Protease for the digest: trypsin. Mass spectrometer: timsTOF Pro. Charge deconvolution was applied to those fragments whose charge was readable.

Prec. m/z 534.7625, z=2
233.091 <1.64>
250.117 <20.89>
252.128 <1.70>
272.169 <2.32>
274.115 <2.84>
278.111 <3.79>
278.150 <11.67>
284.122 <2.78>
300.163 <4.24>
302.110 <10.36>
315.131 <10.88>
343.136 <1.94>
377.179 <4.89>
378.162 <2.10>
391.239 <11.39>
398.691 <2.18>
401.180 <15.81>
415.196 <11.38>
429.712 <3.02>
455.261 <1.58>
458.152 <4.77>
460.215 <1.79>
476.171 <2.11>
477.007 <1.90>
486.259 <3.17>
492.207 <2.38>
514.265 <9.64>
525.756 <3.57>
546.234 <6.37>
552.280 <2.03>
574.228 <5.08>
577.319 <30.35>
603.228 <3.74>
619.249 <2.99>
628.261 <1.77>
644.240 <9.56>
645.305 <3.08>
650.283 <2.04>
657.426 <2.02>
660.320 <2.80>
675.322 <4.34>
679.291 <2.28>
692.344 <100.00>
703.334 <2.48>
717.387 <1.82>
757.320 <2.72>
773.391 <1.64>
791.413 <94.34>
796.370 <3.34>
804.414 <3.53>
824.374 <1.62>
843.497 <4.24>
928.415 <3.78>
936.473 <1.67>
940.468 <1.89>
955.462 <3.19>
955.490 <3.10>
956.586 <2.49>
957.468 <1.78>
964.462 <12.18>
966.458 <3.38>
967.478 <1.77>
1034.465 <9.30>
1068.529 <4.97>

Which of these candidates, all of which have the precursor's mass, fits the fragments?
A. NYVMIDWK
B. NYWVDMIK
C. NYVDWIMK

C, i.e. NYVDWIMK. Looking at matched b and y ions, we get 4 for A, 3 for B and 8 for C.

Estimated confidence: 99%
Fragment matches:
a2 250.117
b2 278.111
y2 278.150
b3 377.179
int(YVD) 378.162
y3 391.239
int(VDW) 401.180
int(DWI) 415.196
b4 492.207
int(VDWI) 514.265
p-H2O(2+) 525.756
int(DWIM) 546.234
y4 577.319
y5-NH3 675.322
y5 692.344
y6-H2O 773.391
y6 791.413
y7-H2O 936.473